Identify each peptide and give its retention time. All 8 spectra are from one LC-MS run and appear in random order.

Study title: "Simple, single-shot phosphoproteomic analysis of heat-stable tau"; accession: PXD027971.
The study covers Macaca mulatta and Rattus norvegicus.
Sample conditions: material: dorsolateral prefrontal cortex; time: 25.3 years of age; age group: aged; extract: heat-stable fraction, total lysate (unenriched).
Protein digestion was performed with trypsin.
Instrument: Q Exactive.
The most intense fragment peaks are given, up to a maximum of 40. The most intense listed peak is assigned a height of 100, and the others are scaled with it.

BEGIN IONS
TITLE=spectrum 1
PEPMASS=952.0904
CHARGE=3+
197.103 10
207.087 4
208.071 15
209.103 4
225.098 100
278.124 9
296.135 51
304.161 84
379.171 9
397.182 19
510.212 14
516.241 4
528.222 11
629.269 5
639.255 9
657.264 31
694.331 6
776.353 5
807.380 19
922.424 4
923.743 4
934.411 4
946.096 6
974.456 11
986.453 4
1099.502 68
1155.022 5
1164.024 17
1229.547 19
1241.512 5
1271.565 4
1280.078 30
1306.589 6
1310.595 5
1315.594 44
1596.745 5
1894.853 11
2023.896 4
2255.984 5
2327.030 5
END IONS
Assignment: SHATMEPEQTEPEQREPTPYPDER
ID confidence: 0.99
Alternative assignments: nothing close
Peaks accounted for: y2 (304.161) | y4 (516.241) | y6 (776.353) | y8 (974.456) | y11(2+) (694.331) | y13(2+) (807.380) | y15(2+) (922.424) | y16(2+) (986.453) | y18(2+) (1099.502) | y19 (2327.030) | y19(2+) (1164.024) | y20(2+) (1229.547) | y21(2+) (1280.078) | y22(2+) (1315.594) | b2 (225.098) | b3 (296.135) | b4 (397.182) | b5 (528.222) | b6 (657.264) | b11 (1241.512) | y19-18(2+) (1155.022) | y22-18(2+) (1306.589) | b2-18 (207.087) | b3-18 (278.124) | b4-18 (379.171) | b5-18 (510.212) | b6-18 (639.255) | a2 (197.103) | a6 (629.269) | internal HA (209.103)
Recorded at 71.3 min

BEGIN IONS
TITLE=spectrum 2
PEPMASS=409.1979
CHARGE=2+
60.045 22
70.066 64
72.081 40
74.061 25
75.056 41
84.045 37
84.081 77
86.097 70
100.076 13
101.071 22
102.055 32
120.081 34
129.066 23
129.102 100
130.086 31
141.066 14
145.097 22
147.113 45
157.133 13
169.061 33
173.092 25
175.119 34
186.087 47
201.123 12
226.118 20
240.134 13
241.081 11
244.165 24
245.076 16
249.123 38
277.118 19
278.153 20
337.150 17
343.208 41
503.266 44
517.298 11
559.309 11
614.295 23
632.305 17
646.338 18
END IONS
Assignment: GQEPQMK
ID confidence: 0.98
Alternative assignments: nothing close
Peaks accounted for: y1 (147.113) | y2 (278.153) | y4 (503.266) | y5 (632.305) | b2 (186.087) | y1-18 (129.102) | y1-17 (130.086) | y5-18 (614.295) | b2-17 (169.061) | imm(P) (70.066) | imm(E-18) (84.045) | imm(K-17) (84.081) | imm(Q) (101.071) | imm(E) (102.055)
Recorded at 25.0 min

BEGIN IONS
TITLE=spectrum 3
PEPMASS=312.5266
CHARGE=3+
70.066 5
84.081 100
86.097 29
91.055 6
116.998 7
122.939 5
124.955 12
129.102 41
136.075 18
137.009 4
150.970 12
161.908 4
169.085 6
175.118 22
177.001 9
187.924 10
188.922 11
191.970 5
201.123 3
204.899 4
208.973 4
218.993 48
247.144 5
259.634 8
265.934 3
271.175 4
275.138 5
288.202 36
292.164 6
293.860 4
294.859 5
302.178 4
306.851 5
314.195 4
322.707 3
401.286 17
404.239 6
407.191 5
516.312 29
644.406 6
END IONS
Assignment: KYKDIIR
ID confidence: 0.99
Alternative assignments: nothing close
Peaks accounted for: y1 (175.118) | y2 (288.202) | y3 (401.286) | y4 (516.312) | y5 (644.406) | y5(2+) (322.707) | y6(2+) (404.239) | b2 (292.164) | y2-17 (271.175) | y5-17(2+) (314.195) | b2-17 (275.138) | b4-17(2+) (259.634) | p-17(3+) (306.851) | internal YKD (407.191) | imm(K-17) (84.081) | imm(L/I) (86.097) | imm(Y) (136.075)
Recorded at 66.1 min

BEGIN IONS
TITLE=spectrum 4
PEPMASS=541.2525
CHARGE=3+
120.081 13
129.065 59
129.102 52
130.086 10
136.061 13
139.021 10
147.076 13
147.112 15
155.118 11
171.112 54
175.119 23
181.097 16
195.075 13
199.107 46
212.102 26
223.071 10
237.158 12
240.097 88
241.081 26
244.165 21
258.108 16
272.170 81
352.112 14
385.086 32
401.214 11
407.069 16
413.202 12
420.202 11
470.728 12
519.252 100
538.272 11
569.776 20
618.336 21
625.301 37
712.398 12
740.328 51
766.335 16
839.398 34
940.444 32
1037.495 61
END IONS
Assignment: EQEPTPTVDSHEPR
ID confidence: 0.99
Alternative assignments: nothing close
Peaks accounted for: y1 (175.119) | y2 (272.170) | y3 (401.214) | y4 (538.272) | y5 (625.301) | y6 (740.328) | y7 (839.398) | y7(2+) (420.202) | y8 (940.444) | y8(2+) (470.728) | y9 (1037.495) | y9(2+) (519.252) | y10(2+) (569.776) | b2 (258.108) | b2-18 (240.097) | b2-17 (241.081) | internal PT-28 (171.112) | internal PT-18 (181.097) | internal PT (199.107) | internal PTVD (413.202)
Recorded at 44.8 min

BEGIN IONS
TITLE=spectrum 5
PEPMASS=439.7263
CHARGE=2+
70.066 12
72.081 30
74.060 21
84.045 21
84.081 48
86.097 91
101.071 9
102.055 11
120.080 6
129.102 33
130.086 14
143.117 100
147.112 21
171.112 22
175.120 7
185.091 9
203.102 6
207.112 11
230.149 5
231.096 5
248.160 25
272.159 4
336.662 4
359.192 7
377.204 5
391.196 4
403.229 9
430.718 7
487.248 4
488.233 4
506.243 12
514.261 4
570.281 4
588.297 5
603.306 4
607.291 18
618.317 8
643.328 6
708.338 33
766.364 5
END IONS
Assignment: GLTTEETK
ID confidence: 0.99
Alternative assignments: nothing close
Peaks accounted for: y1 (147.112) | y2 (248.160) | y3 (377.204) | y4 (506.243) | y5 (607.291) | y6 (708.338) | b2 (171.112) | b3 (272.159) | y1-18 (129.102) | y1-17 (130.086) | y2-18 (230.149) | y3-18 (359.192) | y4-18 (488.233) | a2 (143.117) | p-18(2+) (430.718) | internal TT-18 (185.091) | internal TT (203.102) | internal TE (231.096) | imm(T) (74.060) | imm(E-18) (84.045) | imm(K-17) (84.081) | imm(L/I) (86.097) | imm(E) (102.055)
Recorded at 29.2 min

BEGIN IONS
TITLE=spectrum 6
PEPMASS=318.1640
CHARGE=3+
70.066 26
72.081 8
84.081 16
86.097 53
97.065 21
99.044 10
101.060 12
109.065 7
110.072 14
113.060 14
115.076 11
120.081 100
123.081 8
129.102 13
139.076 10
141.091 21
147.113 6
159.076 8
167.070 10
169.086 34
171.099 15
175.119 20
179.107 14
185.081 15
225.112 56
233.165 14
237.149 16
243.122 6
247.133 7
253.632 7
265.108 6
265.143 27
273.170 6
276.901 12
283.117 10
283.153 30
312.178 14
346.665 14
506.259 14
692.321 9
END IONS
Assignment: FLGEGHHR
ID confidence: 0.99
Alternative assignments: nothing close
Peaks accounted for: y1 (175.119) | y2 (312.178) | y4 (506.259) | y4(2+) (253.632) | y6 (692.321) | y6(2+) (346.665) | a2 (233.165) | imm(L/I) (86.097) | imm(H) (110.072) | imm(F) (120.081)
Recorded at 71.6 min

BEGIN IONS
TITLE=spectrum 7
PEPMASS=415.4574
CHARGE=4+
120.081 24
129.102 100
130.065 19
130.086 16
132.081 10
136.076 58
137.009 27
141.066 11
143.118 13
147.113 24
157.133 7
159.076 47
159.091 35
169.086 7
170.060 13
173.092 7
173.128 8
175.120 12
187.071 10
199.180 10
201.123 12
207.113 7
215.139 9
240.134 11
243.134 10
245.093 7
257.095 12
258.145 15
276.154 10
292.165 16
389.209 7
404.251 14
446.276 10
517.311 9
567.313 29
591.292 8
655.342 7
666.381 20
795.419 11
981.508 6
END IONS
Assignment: DAYKAEWEVYKEK
ID confidence: 0.99
Alternative assignments: nothing close
Peaks accounted for: y1 (147.113) | y2 (276.154) | y3 (404.251) | y4 (567.313) | y5 (666.381) | y6 (795.419) | y7 (981.508) | y9(2+) (591.292) | y10(2+) (655.342) | b2 (187.071) | y1-18 (129.102) | y1-17 (130.086) | y2-18 (258.145) | y6-18(2+) (389.209) | a2 (159.076) | internal YK (292.165) | imm(Y) (136.076) | imm(W) (159.091)
Recorded at 91.3 min

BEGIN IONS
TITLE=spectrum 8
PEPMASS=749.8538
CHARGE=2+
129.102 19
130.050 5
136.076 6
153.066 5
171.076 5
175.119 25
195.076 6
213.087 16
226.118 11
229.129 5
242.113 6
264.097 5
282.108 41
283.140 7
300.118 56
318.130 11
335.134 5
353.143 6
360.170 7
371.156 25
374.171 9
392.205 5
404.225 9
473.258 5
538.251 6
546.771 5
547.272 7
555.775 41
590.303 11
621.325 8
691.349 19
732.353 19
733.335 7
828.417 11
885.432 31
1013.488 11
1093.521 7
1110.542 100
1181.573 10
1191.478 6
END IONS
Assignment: [+42.0106]-STSAPQGHTWTQR
ID confidence: 0.99
Alternative assignments: nothing close
Peaks accounted for: y1 (175.119) | y3 (404.225) | y4 (590.303) | y5 (691.349) | y6 (828.417) | y7 (885.432) | y8 (1013.488) | y9 (1110.542) | y9(2+) (555.775) | y10 (1181.573) | b1 (130.050) | b3 (318.130) | y9-17 (1093.521) | y9-18(2+) (546.771) | b2-18 (213.087) | b3-18 (300.118) | b4-18 (371.156) | internal PQ (226.118) | internal PQG (283.140) | y9-18(2+) isotope (547.272)
Recorded at 52.7 min